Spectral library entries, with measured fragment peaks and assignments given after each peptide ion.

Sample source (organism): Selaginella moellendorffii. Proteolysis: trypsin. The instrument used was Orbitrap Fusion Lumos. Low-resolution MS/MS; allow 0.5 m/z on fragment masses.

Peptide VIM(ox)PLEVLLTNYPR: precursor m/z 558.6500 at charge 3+
```
[209.3,5%]
[213.4,8%] [b2]
[217.2,6%]
[239.2,4%]
[242.3,6%]
[263.6,4%]
[267.1,8%]
[293.1,5%]
[315.3,4%]
[330.4,4%]
[339.7,4%]
[341.3,5%]
[344.5,4%]
[353.1,5%]
[357.2,4%]
[360.2,9%] [b3]
[361.3,4%]
[368.3,10%]
[371.4,8%]
[382.2,4%]
[385.3,6%]
[390.5,7%]
[394.5,15%]
[406.4,5%]
[411.7,5%]
[424.5,9%]
[431.1,6%]
[435.4,15%] [y3]
[441.3,9%]
[447.1,4%]
[455.2,4%]
[456.4,12%] [b8++]
[463.7,7%]
[470.4,5%]
[475.9,6%]
[479.5,11%] [y8-H2O++]
[482.0,7%]
[486.3,9%]
[487.4,5%]
[488.3,6%]
[489.0,4%]
[490.0,6%]
[492.6,4%]
[494.3,5%]
[498.0,4%]
[503.5,11%]
[505.4,17%]
[513.0,32%] [b9++]
[518.5,9%]
[520.4,9%]
[523.3,21%]
[527.4,4%]
[529.9,4%]
[540.4,100%]
[541.3,91%]
[542.2,21%]
[543.6,6%]
[544.2,5%]
[547.2,25%]
[549.4,84%] [y4]
[550.4,20%] [y4 M+1]
[551.0,4%]
[582.3,4%]
[610.0,9%]
[624.9,4%]
[649.0,22%] [y11-H2O++]
[649.8,8%]
[650.6,24%] [y5]
[662.5,4%]
[667.6,4%]
[671.7,8%]
[673.3,5%]
[684.5,5%]
[689.5,10%]
[691.6,6%]
[693.2,7%]
[699.4,5%]
[702.3,8%] [b12++]
[713.7,5%]
[722.5,30%] [y12-H2O++]
[723.2,16%]
[724.6,12%]
[732.1,4%]
[763.6,11%] [y6]
[767.5,10%]
[768.5,6%]
[782.7,8%]
[792.7,5%]
[798.6,10%] [b7]
[800.0,4%]
[820.5,4%]
[837.7,4%]
[841.7,5%]
[855.6,4%]
[871.4,5%]
[882.0,4%]
[911.8,19%] [b8]
[932.7,6%]
[970.8,4%]
[1024.9,8%]
```
Posterior probability: 85%

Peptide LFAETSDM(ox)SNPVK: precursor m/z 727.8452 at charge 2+
```
[233.2,7%]
[261.3,7%] [b2]
[332.3,6%] [b3]
[343.3,16%] [y3]
[457.4,7%] [y4]
[461.3,10%] [b4]
[487.4,8%]
[497.9,6%] [y9++]
[544.4,12%] [y5 or b5-H2O]
[558.4,9%]
[562.5,9%] [b5]
[588.9,13%]
[598.0,32%] [y11++]
[605.2,6%]
[605.9,6%]
[618.8,7%]
[619.5,8%]
[631.5,5%] [b6-H2O]
[645.5,5%]
[648.1,8%]
[649.6,6%] [b6]
[654.5,11%]
[662.8,9%]
[669.7,8%]
[670.5,5%]
[671.5,10%] [y12++]
[672.1,9%]
[673.7,7%]
[674.8,5%]
[680.0,6%]
[687.5,7%]
[688.4,7%]
[689.6,9%]
[691.6,16%] [y6]
[692.6,9%] [y6 M+1]
[693.9,6%]
[695.8,25%]
[696.6,9%]
[697.9,12%]
[698.8,9%]
[700.3,9%]
[701.3,20%]
[702.3,6%]
[703.3,10%]
[704.2,6%]
[705.1,9%]
[706.1,7%]
[706.9,8%]
[707.7,8%]
[708.9,10%]
[709.8,24%]
[710.7,35%]
[711.7,6%]
[713.0,11%]
[715.6,18%]
[716.6,6%]
[718.1,27%]
[719.2,100%] [prec-H2O++]
[746.8,5%]
[755.5,5%]
[758.5,7%]
[759.6,5%]
[764.4,13%] [b7]
[786.9,8%]
[799.4,6%]
[803.2,6%]
[806.6,17%] [y7]
[807.6,17%]
[812.3,12%]
[847.9,9%]
[850.7,7%]
[855.8,7%]
[861.6,5%]
[867.7,5%]
[873.7,13%]
[874.8,8%]
[893.6,51%] [y8]
[894.6,25%] [y8 M+1]
[895.6,6%]
[902.0,5%]
[904.3,16%]
[905.5,6%]
[911.5,5%] [b8]
[944.7,10%]
[968.3,10%]
[980.8,6%]
[984.6,5%]
[994.6,71%] [y9]
[995.7,21%] [y9 M+1]
[998.6,10%] [b9]
[1094.7,10%] [b10-H2O]
[1095.9,5%]
[1112.7,32%] [b10]
[1113.7,11%] [b10 M+1]
[1123.7,38%] [y10]
[1124.8,13%] [y10 M+1]
[1194.8,44%] [y11]
[1195.8,27%] [y11 M+1]
[1308.9,11%] [b12]
[1309.8,8%] [b12 M+1]
```
Posterior probability: 99%

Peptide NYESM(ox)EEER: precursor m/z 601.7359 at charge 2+
```
[250.2,12%] [a2]
[261.1,6%] [b2-NH3]
[278.2,17%] [b2]
[304.2,5%] [y2]
[407.2,17%] [b3]
[409.3,8%]
[414.6,10%]
[426.3,5%]
[427.4,5%]
[433.3,10%] [y3]
[461.9,6%]
[470.4,6%]
[472.4,5%]
[510.5,6%]
[517.5,9%]
[523.1,7%]
[529.8,7%]
[536.0,5%]
[537.5,10%]
[543.0,11%]
[544.9,36%] [y8++]
[546.2,7%]
[550.0,24%]
[551.8,7%]
[552.5,12%]
[553.7,13%]
[557.3,8%]
[561.7,19%]
[562.5,14%]
[566.2,15%]
[568.9,17%]
[569.7,12%]
[570.9,8%]
[572.0,7%]
[573.8,10%]
[574.8,19%]
[576.0,15%]
[576.6,5%]
[578.8,7%]
[579.6,11%]
[580.2,12%]
[581.4,17%]
[582.4,18%]
[583.1,13%]
[584.0,43%]
[584.9,32%]
[585.8,23%]
[586.5,8%]
[587.3,12%]
[588.3,22%]
[589.4,22%]
[590.4,29%]
[591.2,34%]
[592.0,51%]
[593.1,73%] [prec-H2O++]
[594.0,10%]
[594.6,8%]
[595.7,22%]
[616.1,5%]
[635.4,9%]
[643.9,11%]
[644.6,5%]
[656.4,9%]
[666.5,7%]
[668.8,6%]
[670.8,7%]
[678.1,5%]
[691.4,11%] [y5-H2O]
[697.2,5%]
[709.4,18%] [y5]
[719.2,6%]
[727.5,6%]
[728.2,5%]
[729.8,7%]
[748.7,5%]
[750.7,8%]
[752.8,5%]
[753.6,19%]
[756.0,5%]
[764.6,6%]
[790.7,5%]
[794.8,7%]
[796.6,56%] [y6]
[797.5,24%] [y6 M+1]
[799.9,6%]
[800.9,6%]
[803.2,23%]
[821.6,9%]
[829.6,6%]
[838.7,16%]
[850.7,5%]
[882.6,5%]
[899.6,8%] [b7]
[905.4,7%]
[907.5,5%] [y7-H2O]
[925.6,100%] [y7]
[926.6,35%] [y7 M+1]
[1033.7,5%]
[1098.9,6%]
[1099.8,9%]
```
Posterior probability: 99%

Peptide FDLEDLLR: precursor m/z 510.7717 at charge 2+
```
[173.1,3%]
[175.1,4%]
[217.1,4%]
[221.3,3%]
[235.3,7%] [a2]
[243.4,7%]
[263.2,17%] [b2]
[265.3,4%]
[273.7,5%]
[288.4,14%] [y2]
[311.4,3%]
[318.4,3%]
[322.2,7%]
[323.2,3%]
[346.3,5%]
[348.2,5%]
[351.5,4%]
[353.6,4%]
[376.2,7%] [b3]
[380.0,16%] [y6++]
[383.6,5%]
[397.4,3%]
[401.4,13%] [y3]
[404.8,5%]
[406.7,7%]
[416.1,4%]
[419.4,3%]
[429.7,3%]
[431.4,7%]
[437.0,3%]
[439.3,5%]
[441.4,7%]
[442.4,9%]
[444.4,5%]
[445.1,3%]
[448.5,3%]
[449.2,3%]
[453.4,8%]
[456.3,3%]
[459.5,4%]
[461.5,7%]
[464.4,13%]
[474.4,11%]
[475.4,21%]
[476.5,5%]
[477.4,8%] [a4]
[478.2,4%]
[486.5,5%]
[487.5,7%]
[488.5,6%]
[489.3,3%]
[491.4,8%]
[492.3,31%]
[493.4,77%]
[494.4,35%]
[495.4,4%]
[497.0,3%]
[497.8,9%]
[500.5,5%]
[501.7,29%] [prec-H2O++]
[502.7,100%] [prec-NH3++]
[503.4,8%]
[516.5,19%] [y4]
[558.4,9%]
[559.4,5%]
[574.7,5%]
[575.3,3%]
[577.5,8%]
[588.6,4%]
[592.6,6%]
[602.4,8%] [b5-H2O]
[625.7,4%]
[637.0,4%]
[641.6,14%]
[645.5,43%] [y5]
[646.5,20%] [y5 M+1]
[653.3,4%]
[656.8,11%]
[665.5,3%]
[694.0,4%]
[696.7,3%]
[699.5,4%]
[700.6,6%]
[707.7,4%]
[722.6,7%]
[732.5,3%]
[733.5,7%] [b6]
[734.6,4%] [b6 M+1]
[737.2,5%]
[758.6,87%] [y6]
[759.6,27%] [y6 M+1]
[760.5,7%]
[762.8,3%]
[799.3,3%]
[805.7,7%]
[828.6,5%] [b7-H2O]
[838.6,3%]
[846.7,5%]
[847.6,10%]
[874.9,4%]
```
Posterior probability: 99%

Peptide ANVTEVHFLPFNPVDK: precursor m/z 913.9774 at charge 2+
```
[537.0,15%]
[564.8,14%]
[677.9,15%]
[685.5,16%]
[698.2,15%]
[712.1,14%]
[716.0,18%]
[727.5,15%]
[730.9,14%]
[740.7,31%]
[751.6,16%] [b7]
[752.8,17%]
[776.5,13%]
[778.4,19%]
[779.6,13%]
[784.3,15%]
[799.2,19%]
[804.6,20%]
[808.0,25%]
[811.8,15%]
[814.1,28%]
[816.6,96%] [y7]
[817.5,24%] [y7 M+1]
[818.5,14%]
[823.3,46%]
[824.5,22%]
[827.6,21%]
[841.6,23%]
[845.6,34%]
[846.2,13%]
[851.8,17%]
[857.7,17%]
[858.9,13%]
[860.1,25%]
[860.7,29%]
[872.0,15%]
[872.9,24%]
[876.5,46%]
[878.0,36%]
[878.9,40%] [y15++]
[881.1,37%]
[881.8,14%]
[882.7,29%]
[883.8,33%]
[884.5,16%]
[886.9,20%]
[887.7,41%]
[888.7,21%]
[889.9,24%]
[890.8,51%]
[893.1,27%]
[894.2,66%]
[895.5,83%]
[896.1,38%]
[896.7,100%]
[897.7,14%]
[898.7,39%] [b8]
[900.4,41%]
[901.4,28%]
[902.1,38%]
[902.7,28%]
[904.4,55%]
[905.2,30%]
[929.6,21%] [y8]
[930.5,19%]
[933.8,21%]
[947.3,18%]
[985.0,14%]
[1008.1,19%]
[1011.7,80%] [b9]
[1012.9,20%] [b9 M+1]
[1017.8,16%]
[1024.3,13%]
[1040.7,14%]
[1044.7,28%]
[1046.7,20%]
[1068.9,22%]
[1076.9,22%] [y9]
[1077.8,20%]
[1085.4,28%]
[1105.8,13%]
[1112.2,14%]
[1128.3,17%]
[1133.9,26%]
[1154.9,15%]
[1189.1,17%]
[1198.6,13%]
[1206.5,14%]
[1213.9,84%] [y10]
[1215.0,25%] [y10 M+1]
[1219.1,18%]
[1234.6,23%]
[1246.9,26%]
[1255.7,18%]
[1293.7,14%]
[1313.1,23%]
[1318.0,25%]
[1370.0,29%]
[1681.1,15%] [b15]
[1682.1,13%] [b15 M+1]
```
Posterior probability: 99%

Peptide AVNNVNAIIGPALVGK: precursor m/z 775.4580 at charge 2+
```
[498.5,18%] [b5]
[538.4,23%]
[568.5,21%]
[584.6,29%] [y6]
[586.8,12%]
[609.1,19%]
[625.0,13%]
[626.5,12%]
[641.6,100%] [y7]
[642.4,35%] [y7 M+1]
[643.3,36%]
[644.3,47%]
[646.2,18%]
[657.6,13%]
[666.5,24%] [b7-NH3]
[668.6,17%]
[676.6,16%]
[677.8,13%]
[682.4,22%]
[683.7,54%]
[690.8,26%]
[702.4,14%]
[703.8,21%]
[711.4,20%]
[723.4,35%]
[727.7,15%]
[729.5,15%]
[731.8,13%]
[739.9,12%]
[742.4,14%]
[743.2,25%]
[745.9,15%]
[750.7,14%]
[751.5,24%]
[753.7,15%]
[754.7,86%] [y8]
[755.7,47%] [y8 M+1]
[756.5,30%]
[757.3,78%]
[758.4,57%]
[759.3,29%]
[760.3,26%]
[761.7,37%]
[762.8,48%]
[763.8,62%]
[765.7,43%]
[766.7,70%] [prec-H2O++]
[794.4,45%]
[796.6,33%] [b8]
[806.4,12%]
[810.8,14%]
[827.5,12%]
[828.7,21%]
[830.6,15%]
[864.1,12%]
[865.7,15%]
[867.9,47%] [y9]
[868.8,15%] [y9 M+1]
[871.9,24%]
[873.5,16%]
[874.6,26%]
[875.7,15%]
[878.5,14%]
[883.7,13%]
[886.0,13%]
[888.7,13%]
[890.6,17%]
[891.9,31%]
[892.7,26%]
[893.9,33%]
[895.4,19%]
[897.6,20%]
[904.7,13%]
[909.7,53%] [b9]
[910.6,27%] [b9 M+1]
[924.6,14%]
[935.8,12%]
[939.0,23%]
[949.6,20%]
[966.8,25%] [b10]
[967.8,20%]
[973.2,14%]
[983.9,15%]
[1008.8,30%]
[1009.8,16%]
[1010.6,50%]
[1013.5,19%]
[1024.0,15%]
[1025.9,19%]
[1052.9,90%] [y11]
[1053.9,21%] [y11 M+1]
[1111.1,13%]
[1142.8,19%]
[1152.0,16%] [y12]
[1196.8,33%]
[1230.8,12%]
[1247.9,12%] [b13]
[1310.0,54%]
[1347.1,29%]
[1348.1,19%]
```
Posterior probability: 99%